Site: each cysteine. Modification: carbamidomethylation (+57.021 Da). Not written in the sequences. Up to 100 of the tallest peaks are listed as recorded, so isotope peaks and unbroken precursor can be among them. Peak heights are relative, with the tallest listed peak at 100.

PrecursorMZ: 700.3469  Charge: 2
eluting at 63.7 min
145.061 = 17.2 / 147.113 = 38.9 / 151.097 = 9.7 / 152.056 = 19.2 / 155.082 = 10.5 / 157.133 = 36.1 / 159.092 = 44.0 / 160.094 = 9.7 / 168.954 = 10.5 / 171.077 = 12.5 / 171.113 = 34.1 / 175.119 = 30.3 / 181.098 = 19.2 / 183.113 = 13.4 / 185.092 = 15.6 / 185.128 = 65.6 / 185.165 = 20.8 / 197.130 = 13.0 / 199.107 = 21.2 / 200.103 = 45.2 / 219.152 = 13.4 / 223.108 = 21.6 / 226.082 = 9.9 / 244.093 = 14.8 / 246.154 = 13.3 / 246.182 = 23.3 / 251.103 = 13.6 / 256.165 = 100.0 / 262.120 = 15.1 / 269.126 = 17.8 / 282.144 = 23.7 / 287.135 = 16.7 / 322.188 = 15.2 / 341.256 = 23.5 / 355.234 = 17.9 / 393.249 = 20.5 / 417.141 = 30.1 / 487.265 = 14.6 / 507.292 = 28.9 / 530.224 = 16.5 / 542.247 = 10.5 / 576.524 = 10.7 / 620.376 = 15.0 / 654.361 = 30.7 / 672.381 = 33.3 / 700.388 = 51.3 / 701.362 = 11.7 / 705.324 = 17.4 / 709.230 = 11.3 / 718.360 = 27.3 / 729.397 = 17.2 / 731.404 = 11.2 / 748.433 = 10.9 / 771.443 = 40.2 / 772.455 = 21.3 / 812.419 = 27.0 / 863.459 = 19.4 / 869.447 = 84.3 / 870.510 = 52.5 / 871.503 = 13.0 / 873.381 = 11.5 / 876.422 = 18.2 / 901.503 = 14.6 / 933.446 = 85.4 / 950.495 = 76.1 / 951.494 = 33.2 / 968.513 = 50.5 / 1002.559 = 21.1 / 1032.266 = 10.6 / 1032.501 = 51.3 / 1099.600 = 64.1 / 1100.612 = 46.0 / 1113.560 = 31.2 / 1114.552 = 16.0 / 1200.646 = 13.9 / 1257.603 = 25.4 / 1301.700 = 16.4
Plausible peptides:
1. AAGSYSDQINFVK, probability 99%
Elemental formula: C62H94N16O21
Error: +0.9 ppm
Explained intensity: 20%
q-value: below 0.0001
Protein match: dTDP-glucose 4,6-dehydratase (rfbB, Q1LJR8)
Residues: 278-290
Measured neutral mass: 1398.679 Da
Assignments:
- 147.113: y1
- 200.103: b3
- 246.182: y2
- 269.126: b4-H2O
- 287.135: b4
- 393.249: y3
- 507.292: y4
- 620.376: y5
- 731.404: y6-NH3
- 748.433: y6
- 863.459: y7
- 950.495: y8
- 951.494: y8 isotope
- 1113.560: y9
- 1257.603: y11

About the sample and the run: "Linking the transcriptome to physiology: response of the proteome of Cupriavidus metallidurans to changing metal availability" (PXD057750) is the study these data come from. The biological source of the sample is Cupriavidus metallidurans CH34. Experimental condition: medium: Tris-buffered mineral salt medium with sodium gluconate. Cleaved with trypsin. Tandem mass spectra were obtained on Orbitrap Exploris 480 by means of HCD fragmentation.